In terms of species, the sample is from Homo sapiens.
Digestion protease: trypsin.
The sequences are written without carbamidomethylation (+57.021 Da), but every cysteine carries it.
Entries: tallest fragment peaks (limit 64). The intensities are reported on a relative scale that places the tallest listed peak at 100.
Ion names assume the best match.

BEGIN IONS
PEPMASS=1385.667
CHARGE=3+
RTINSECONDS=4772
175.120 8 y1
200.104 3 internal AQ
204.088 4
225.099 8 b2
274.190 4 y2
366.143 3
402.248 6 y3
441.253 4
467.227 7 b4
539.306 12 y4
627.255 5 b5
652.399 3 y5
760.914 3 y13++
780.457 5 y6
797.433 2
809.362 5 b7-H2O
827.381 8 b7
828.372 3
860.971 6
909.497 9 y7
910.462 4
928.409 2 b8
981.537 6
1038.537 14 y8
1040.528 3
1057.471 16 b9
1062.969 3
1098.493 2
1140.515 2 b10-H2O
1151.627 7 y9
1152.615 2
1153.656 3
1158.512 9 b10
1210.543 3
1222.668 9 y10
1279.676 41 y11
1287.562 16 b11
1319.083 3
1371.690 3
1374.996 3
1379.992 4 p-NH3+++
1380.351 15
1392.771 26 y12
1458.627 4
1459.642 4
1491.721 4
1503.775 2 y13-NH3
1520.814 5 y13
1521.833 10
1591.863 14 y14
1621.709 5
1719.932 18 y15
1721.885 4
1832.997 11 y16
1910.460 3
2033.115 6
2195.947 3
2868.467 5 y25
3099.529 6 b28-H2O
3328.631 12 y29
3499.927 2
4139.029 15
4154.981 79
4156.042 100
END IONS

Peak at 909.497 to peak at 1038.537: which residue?
Spacing 129.040 -> glutamate (E), residue mass 129.043.

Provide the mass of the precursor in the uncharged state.
4153.979 Da, which is the difference m/z − 1.00728 multiplied by 3.

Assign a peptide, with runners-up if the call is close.
HSLECSLTETESNYCAQLAQIQAQIGALEEQLHQVR
Estimated probability: 0.99

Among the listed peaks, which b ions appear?
b2, b4, b5, b7, b8, b9, b10 and b11.

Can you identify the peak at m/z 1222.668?
m/z 1222.668 is labelled y10, which refers to the last 10 residues (ALEEQLHQVR), charge 1+.